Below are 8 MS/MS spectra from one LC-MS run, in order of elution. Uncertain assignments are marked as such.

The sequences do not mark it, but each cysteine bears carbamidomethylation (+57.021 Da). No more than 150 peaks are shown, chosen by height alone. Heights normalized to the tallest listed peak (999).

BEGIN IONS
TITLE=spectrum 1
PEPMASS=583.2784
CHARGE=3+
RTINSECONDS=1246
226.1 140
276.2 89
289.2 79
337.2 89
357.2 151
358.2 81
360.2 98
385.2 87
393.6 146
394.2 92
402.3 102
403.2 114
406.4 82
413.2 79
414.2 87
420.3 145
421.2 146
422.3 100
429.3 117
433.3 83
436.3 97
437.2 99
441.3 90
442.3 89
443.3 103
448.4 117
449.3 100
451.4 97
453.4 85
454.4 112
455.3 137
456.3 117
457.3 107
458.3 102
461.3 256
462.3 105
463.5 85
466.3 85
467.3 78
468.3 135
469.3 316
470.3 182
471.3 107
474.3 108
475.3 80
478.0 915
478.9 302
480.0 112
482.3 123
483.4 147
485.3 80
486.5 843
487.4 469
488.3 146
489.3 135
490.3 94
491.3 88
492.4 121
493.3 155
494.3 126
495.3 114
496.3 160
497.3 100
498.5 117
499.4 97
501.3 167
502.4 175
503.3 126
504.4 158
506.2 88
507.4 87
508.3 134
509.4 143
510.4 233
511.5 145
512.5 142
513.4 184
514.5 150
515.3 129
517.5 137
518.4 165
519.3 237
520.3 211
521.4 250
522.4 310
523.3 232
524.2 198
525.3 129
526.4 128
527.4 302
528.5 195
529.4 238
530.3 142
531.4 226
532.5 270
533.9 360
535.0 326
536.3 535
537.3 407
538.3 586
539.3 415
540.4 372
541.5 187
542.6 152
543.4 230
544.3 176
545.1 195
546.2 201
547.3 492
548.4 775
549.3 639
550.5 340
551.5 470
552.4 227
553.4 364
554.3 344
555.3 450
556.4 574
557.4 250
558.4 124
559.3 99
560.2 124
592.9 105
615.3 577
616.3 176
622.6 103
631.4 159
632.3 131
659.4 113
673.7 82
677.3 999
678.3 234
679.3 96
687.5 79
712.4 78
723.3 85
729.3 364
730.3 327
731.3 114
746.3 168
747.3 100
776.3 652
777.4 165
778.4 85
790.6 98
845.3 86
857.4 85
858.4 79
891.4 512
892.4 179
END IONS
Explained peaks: y2 +NR = 289.2 | y3 +A = 360.2 | y4 +T = 461.3 | y6 +S[Formyl]T = 677.3 | y7 +V = 776.3 | y8 +D = 891.4 | y9²⁺ +K = 510.4 | b3 +RAE = 357.2 | b5 +EE = 615.3 | b6 +N = 729.3 | b7 +K = 857.4 | b7²⁺ = 429.3 | b9²⁺ +DV = 536.3 | y12-H2O²⁺ = 687.5 | b6-NH3 = 712.4 | y4 iso1 = 462.3 | b5 iso1 = 616.3 | y6 iso1 = 678.3 | y7 iso1 = 777.4 | y8 iso1 = 892.4
Best match: RAEEENKDVS[Formyl]TTANR
Match confidence: fair
Not ruled out: RAEEENKDVSTT[Formyl]ANR, speculative; RAEEENKDVST[Formyl]TANR, speculative
The fragments leave the site open.

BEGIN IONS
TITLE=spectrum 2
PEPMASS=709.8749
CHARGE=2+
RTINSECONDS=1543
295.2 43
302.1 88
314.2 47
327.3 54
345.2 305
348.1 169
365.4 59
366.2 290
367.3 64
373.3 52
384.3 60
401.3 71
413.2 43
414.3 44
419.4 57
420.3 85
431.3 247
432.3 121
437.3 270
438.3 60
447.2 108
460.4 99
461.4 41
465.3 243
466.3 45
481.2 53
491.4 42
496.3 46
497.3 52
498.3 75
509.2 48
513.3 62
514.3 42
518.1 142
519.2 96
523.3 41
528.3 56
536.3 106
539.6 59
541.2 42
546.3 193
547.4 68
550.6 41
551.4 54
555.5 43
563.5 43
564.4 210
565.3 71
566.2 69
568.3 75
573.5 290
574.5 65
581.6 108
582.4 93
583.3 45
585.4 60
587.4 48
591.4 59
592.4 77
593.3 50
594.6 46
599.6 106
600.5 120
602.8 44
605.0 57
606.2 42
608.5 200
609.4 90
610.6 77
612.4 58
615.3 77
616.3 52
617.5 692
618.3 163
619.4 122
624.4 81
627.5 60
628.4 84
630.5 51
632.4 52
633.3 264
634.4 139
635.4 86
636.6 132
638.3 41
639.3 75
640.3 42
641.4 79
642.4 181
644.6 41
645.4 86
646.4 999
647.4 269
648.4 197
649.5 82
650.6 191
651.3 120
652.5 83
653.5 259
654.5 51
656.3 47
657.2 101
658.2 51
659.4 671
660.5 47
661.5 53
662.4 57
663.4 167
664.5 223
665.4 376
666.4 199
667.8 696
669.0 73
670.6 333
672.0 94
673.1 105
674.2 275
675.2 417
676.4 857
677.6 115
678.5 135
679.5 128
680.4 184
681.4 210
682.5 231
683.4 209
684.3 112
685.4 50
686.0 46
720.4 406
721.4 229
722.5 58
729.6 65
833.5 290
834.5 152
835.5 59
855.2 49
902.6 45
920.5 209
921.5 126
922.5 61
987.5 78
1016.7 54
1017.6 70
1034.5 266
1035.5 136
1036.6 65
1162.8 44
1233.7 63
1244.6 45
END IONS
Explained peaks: y3 +QKR = 431.3 | y4 +D = 546.3 | y5 +S = 633.3 | y6 +S = 720.4 | y7 +L = 833.5 | y8 +S = 920.5 | y9 +N = 1034.5 | y11 +AQ = 1233.7 | y11²⁺ = 617.5 | b4 = 384.3 | b5 +N = 498.3 | b6 +S = 585.4 | b10 = 987.5 | y3-H2O = 413.2 | y3-NH3 = 414.3 | y4-H2O = 528.3 | y5-H2O = 615.3 | y8-H2O = 902.6 | y9-NH3 = 1017.6 | b4-H2O = 366.2 | b5-NH3 = 481.2 | b6-NH3 = 568.3 | b7-H2O = 680.4 | b7-NH3 = 681.4 | y4 iso1 = 547.4 | y5 iso1 = 634.4 | y6 iso1 = 721.4 | y7 iso1 = 834.5 | y8 iso1 = 921.5 | y9 iso1 = 1035.5
Best match: ALAQNSLSSDQKR picked at isotope +1
Match confidence: firm
Not ruled out: nothing close
Molecular formula: C57H100N20O22
Explained intensity: 24%
Backbone bonds with an ion: 8 of 12
Residues whose order the peaks leave open: A1-L2, A3-Q4, Q11-R13

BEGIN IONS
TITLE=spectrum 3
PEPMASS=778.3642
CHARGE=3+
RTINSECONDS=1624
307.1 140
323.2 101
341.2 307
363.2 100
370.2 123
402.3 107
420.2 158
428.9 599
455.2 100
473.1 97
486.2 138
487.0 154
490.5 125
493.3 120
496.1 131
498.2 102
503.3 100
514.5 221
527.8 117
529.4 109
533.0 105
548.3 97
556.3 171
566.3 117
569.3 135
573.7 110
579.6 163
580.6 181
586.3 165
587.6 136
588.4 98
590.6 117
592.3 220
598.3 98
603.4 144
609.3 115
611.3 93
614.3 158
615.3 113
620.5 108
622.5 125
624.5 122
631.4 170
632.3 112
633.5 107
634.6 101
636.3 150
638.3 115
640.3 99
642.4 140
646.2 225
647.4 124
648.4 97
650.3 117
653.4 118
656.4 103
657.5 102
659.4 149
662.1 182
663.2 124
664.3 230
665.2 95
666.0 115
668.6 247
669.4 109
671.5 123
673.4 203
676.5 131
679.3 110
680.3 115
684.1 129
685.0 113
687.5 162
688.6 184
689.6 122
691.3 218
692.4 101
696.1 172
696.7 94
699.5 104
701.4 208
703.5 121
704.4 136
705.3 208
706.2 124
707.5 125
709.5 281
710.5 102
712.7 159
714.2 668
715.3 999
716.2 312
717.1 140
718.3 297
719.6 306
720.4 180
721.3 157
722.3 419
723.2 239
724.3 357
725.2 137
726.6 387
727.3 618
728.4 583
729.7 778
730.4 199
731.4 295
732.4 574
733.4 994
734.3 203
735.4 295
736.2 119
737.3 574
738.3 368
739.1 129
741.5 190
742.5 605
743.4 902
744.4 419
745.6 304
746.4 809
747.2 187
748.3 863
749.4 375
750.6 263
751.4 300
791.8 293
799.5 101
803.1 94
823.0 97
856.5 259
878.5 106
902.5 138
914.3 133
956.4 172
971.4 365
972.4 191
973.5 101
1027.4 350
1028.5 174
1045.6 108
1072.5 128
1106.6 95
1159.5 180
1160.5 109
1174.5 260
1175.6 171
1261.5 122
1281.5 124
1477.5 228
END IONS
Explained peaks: y3 +PPK = 341.2 | y5 +SK = 556.3 | y6 +D = 671.5 | y8 +AG = 799.5 | y9 +G = 856.5 | y9²⁺ = 428.9 | y10 +N[Deamidated] = 971.4 | y11 +T = 1072.5 | y12 +S = 1159.5 | b6 = 640.3 | b9 +NSD = 956.4 | b10 +A = 1027.4 | b10²⁺ = 514.5 | b11 +F = 1174.5 | b12 +S = 1261.5 | b12²⁺ = 631.4 | b14 +TN[Deamidated] = 1477.5 | b21²⁺ = 1045.6 | b22³⁺ +P = 729.7 | y10 iso1 = 972.4 | b10 iso1 = 1028.5 | y12 iso1 = 1160.5 | b11 iso1 = 1175.6
Best match: GRPNNTNSDAFSTN[Deamidated]GAGDSKPPK
Match confidence: firm
Not ruled out: nothing close
Molecular formula: C95H149N31O38
Explained intensity: 17%
Backbone bonds with an ion: 13 of 22
Organism: Trypanosoma cruzi
Residues whose order the peaks leave open: G1-T6, N7-D9, A16-G17, S19-K20

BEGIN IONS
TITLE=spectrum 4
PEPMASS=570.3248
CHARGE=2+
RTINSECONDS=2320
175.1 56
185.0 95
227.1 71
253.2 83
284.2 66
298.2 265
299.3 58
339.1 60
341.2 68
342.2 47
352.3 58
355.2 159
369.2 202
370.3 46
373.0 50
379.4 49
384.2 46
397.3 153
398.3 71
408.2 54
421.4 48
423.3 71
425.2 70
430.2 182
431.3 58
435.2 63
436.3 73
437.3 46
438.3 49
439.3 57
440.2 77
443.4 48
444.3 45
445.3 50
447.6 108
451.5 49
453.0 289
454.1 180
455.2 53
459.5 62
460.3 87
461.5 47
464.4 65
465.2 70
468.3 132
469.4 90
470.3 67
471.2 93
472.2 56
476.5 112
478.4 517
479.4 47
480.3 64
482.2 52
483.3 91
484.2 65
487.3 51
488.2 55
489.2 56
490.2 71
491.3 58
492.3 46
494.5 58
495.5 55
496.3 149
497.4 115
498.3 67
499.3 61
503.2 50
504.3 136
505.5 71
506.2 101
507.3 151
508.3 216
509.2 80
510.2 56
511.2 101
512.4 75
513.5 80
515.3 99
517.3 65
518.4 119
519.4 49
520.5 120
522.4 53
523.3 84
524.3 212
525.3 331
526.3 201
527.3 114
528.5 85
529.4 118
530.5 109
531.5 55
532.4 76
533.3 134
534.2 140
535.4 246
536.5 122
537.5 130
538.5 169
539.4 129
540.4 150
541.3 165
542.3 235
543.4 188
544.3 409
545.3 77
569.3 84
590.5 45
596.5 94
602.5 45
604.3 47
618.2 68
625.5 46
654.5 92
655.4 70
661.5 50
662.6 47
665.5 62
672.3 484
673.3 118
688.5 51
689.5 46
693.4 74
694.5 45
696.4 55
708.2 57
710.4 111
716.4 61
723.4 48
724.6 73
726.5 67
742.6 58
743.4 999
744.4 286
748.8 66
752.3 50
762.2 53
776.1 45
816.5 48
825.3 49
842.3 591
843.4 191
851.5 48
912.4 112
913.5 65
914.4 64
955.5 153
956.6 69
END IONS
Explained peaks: y4 = 430.2 | y5 +N = 544.3 | y6 +Q = 672.3 | y7 +A = 743.4 | y8 +V = 842.3 | y9 +I = 955.5 | y9²⁺ = 478.4 | b2 +LA = 185.0 | b3 +I = 298.2 | b4 +V = 397.3 | b5 +A = 468.3 | b6 +Q = 596.5 | b7 +N = 710.4 | b7-NH3 = 693.4 | a4 = 369.2 | y4 iso1 = 431.3 | y5 iso1 = 545.3 | y6 iso1 = 673.3 | y7 iso1 = 744.4 | y8 iso1 = 843.4 | y9 iso1 = 956.6
Best match: LAIVAQNPGT[Formyl]K
Match confidence: good
Not ruled out: nothing close
Molecular formula: C50H86N14O16
Explained intensity: 32%
Backbone bonds with an ion: 6 of 10
Organism: Trypanosoma cruzi
Residues whose order the peaks leave open: L1-A2, P8-K11

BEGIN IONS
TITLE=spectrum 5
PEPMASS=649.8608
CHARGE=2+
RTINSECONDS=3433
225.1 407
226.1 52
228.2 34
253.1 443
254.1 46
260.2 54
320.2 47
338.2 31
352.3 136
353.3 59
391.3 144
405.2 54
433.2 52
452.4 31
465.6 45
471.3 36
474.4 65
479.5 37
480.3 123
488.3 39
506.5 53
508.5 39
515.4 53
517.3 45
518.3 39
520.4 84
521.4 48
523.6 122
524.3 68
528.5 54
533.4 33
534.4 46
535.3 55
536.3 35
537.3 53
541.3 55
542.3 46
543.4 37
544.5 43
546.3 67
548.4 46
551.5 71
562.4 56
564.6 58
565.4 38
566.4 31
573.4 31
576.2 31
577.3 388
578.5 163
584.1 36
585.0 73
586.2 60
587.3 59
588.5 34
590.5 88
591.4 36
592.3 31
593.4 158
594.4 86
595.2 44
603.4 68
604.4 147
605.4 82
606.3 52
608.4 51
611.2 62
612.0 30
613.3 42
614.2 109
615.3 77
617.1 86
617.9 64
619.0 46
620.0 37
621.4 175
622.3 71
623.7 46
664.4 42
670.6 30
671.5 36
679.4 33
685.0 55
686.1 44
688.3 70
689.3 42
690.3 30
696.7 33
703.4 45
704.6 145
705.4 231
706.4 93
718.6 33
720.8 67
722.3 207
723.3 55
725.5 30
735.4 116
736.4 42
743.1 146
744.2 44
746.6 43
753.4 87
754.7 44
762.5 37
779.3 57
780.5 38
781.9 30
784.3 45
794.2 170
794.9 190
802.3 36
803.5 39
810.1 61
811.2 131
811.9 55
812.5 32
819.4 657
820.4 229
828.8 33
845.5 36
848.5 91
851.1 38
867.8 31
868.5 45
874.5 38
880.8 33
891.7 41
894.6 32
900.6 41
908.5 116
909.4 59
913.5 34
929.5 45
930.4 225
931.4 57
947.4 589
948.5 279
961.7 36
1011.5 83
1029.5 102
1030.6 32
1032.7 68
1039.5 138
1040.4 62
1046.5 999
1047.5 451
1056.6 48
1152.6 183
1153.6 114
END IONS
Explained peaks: y2 +IK = 260.2 | y3 +M = 391.3 | y4 +E = 520.4 | y5 +G = 577.3 | y6 +Q = 705.4 | y7 +N = 819.4 | y8 +Q = 947.4 | y9 +V = 1046.5 | b2 +[Delta:H(2)C(2)]-LL = 253.1 | b3 +V = 352.3 | b4 +Q = 480.3 | b6 +NQ = 722.3 | b8 +GE = 908.5 | b9 +M = 1039.5 | b10 +I = 1152.6 | y6-NH3 = 688.3 | y8-NH3 = 930.4 | y9-NH3 = 1029.5 | a2 = 225.1 | a9 = 1011.5 | y5 iso1 = 578.5 | y6 iso1 = 706.4 | b6 iso1 = 723.3 | y7 iso1 = 820.4 | b8 iso1 = 909.4 | y8-NH3 iso1 = 931.4 | y8 iso1 = 948.5 | y9-NH3 iso1 = 1030.6 | b9 iso1 = 1040.4 | y9 iso1 = 1047.5 | b10 iso1 = 1153.6
Best match: [Delta:H(2)C(2)]-LLVQNQGEMIK
Match confidence: fair
Not ruled out: nothing close

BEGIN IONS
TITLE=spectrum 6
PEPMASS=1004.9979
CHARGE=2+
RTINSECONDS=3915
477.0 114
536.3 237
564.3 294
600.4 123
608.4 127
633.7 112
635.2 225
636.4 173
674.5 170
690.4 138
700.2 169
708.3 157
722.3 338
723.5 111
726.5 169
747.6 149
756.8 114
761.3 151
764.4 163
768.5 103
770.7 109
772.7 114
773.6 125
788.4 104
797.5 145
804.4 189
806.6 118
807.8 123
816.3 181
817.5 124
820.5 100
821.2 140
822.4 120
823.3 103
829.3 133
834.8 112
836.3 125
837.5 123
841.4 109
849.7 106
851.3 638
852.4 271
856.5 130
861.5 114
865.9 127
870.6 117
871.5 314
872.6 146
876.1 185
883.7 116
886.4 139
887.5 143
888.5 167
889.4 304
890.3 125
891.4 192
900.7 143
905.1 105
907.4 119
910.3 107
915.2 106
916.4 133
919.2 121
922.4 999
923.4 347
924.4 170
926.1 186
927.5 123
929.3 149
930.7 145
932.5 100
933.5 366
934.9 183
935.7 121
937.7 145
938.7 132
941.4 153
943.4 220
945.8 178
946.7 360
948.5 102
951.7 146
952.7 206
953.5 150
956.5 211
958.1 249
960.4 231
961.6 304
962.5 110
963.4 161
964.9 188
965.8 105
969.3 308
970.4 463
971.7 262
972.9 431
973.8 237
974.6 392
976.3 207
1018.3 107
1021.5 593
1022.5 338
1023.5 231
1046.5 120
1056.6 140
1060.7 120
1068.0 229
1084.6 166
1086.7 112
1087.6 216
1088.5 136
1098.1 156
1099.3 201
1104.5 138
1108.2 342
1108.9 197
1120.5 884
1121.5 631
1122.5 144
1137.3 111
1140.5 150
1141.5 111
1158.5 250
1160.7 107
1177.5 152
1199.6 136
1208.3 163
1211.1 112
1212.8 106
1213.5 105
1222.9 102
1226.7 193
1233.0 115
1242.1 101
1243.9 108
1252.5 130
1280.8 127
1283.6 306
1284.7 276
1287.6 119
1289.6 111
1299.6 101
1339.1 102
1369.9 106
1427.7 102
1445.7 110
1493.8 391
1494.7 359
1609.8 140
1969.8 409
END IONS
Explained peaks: y4 = 564.3 | y5 +A = 635.2 | y6 +S = 722.3 | y7 +E = 851.3 | y8 +A = 922.4 | y9 +V = 1021.5 | y10 +V = 1120.5 | y11 +Y = 1283.6 | y13 +PL = 1493.8 | y13²⁺ = 747.6 | y17²⁺ = 961.6 | b7 = 726.5 | b8 +Y = 889.4 | b10 +VV = 1087.6 | b12 +AE = 1287.6 | b14 +SA = 1445.7 | b7-H2O = 708.3 | b14-H2O = 1427.7 | y6 iso1 = 723.5 | y7 iso1 = 852.4 | b8 iso1 = 890.3 | y8 iso1 = 923.4 | y9 iso1 = 1022.5 | b10 iso1 = 1088.5 | y10 iso1 = 1121.5 | y11 iso1 = 1284.7 | y13 iso1 = 1494.7
Best match: SIAEDPLYVVAESAPYT[Formyl]R
Match confidence: fair
Not ruled out: SIAEDPLYVVAES[Formyl]APYTR, speculative
The fragments leave the site open.
Organism: Trypanosoma cruzi

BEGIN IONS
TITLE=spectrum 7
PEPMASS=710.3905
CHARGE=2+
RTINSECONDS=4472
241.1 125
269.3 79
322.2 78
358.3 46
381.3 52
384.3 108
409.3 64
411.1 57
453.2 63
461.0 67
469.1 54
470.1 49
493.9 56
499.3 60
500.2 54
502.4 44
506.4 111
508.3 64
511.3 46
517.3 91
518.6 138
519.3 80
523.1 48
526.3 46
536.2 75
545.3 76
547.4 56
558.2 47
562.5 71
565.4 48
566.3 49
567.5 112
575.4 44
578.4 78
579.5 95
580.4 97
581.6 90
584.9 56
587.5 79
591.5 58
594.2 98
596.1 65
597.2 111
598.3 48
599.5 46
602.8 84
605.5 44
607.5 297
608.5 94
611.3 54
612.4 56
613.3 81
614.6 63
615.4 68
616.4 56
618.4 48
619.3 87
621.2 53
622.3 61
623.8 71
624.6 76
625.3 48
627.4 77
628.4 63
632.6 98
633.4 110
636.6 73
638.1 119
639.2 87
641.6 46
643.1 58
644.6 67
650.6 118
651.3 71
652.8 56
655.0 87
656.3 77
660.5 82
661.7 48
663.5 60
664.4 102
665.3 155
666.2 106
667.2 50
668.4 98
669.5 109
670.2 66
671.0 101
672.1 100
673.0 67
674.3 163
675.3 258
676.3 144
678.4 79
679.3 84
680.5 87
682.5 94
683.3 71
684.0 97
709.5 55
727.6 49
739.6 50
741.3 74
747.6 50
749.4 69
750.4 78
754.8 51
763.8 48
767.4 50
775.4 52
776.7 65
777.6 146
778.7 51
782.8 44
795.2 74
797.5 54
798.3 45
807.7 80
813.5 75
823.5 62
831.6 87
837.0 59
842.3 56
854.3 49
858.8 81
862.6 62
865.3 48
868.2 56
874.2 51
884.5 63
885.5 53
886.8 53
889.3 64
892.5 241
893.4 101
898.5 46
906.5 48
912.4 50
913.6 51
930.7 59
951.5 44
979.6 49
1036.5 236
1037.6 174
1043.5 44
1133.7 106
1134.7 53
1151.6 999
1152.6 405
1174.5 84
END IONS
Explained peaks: y4 = 506.4 | y5 +T = 607.5 | y7 +AV = 777.6 | y8 +D = 892.5 | y9 +S = 979.6 | y10 +G = 1036.5 | y11 +D = 1151.6 | b2 +[Acetyl]-LI = 269.3 | b3 +D = 384.3 | b8 = 813.5 | b11 +TFL = 1174.5 | b6-H2O = 625.3 | a2 = 241.1 | y5 iso1 = 608.5 | y7 iso1 = 778.7 | y8 iso1 = 893.4 | y10 iso1 = 1037.6 | y11 iso1 = 1152.6
Best match: [Acetyl]-LIDGSDAVTFLVK
Match confidence: fair
Not ruled out: nothing close

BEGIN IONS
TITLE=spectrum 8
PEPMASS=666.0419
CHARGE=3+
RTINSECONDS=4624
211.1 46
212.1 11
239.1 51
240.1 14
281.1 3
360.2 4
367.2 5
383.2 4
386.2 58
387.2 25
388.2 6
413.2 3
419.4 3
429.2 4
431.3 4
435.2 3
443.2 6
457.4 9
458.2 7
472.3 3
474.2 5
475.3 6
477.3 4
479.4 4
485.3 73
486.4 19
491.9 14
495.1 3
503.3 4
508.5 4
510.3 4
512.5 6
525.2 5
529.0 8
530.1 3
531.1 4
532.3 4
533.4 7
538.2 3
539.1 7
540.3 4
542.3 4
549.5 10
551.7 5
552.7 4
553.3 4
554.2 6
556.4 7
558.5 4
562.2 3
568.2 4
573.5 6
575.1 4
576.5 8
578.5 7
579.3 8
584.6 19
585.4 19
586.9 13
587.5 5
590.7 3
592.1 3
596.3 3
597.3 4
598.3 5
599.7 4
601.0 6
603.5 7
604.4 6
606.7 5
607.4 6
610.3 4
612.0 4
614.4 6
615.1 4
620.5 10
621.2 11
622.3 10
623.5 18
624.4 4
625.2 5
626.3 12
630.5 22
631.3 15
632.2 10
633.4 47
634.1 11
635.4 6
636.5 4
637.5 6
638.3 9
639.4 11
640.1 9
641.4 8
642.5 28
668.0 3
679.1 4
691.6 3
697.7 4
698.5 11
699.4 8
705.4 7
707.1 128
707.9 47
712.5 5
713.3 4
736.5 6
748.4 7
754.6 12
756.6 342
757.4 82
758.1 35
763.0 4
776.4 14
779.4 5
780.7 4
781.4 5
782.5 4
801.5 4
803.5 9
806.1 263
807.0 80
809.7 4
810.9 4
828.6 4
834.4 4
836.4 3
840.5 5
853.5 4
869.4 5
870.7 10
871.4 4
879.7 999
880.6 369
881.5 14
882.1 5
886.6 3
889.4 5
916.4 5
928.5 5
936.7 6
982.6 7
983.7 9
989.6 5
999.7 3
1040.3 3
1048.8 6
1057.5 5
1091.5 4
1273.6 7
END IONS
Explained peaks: y11²⁺ = 642.5 | y12²⁺ +E = 707.1 | y14²⁺ +VV = 806.1 | y15²⁺ +F = 879.7 | b2 +[Delta:H(2)C(2)]-VL = 239.1 | b3 +F = 386.2 | y11-H2O²⁺ = 633.4 | a2 = 211.1 | y13²⁺ or b13²⁺ = 756.6
Best match: [Delta:H(2)C(2)]-VLFVVEDADEVIRPLQK
Match confidence: fair
Not ruled out: nothing close

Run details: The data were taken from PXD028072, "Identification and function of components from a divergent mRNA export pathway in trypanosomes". The biological material was derived from Trypanosoma cruzi Dm28c. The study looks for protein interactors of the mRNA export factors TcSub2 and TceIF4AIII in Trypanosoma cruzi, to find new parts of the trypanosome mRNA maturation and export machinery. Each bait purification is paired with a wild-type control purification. Experimental condition: strain: Dm28c; genotype: wild type. The proteins underwent trypsin digestion. Measurements were performed with LTQ Orbitrap XL ETD as the instrument. MS2 resolution: low (0.5 m/z tolerance).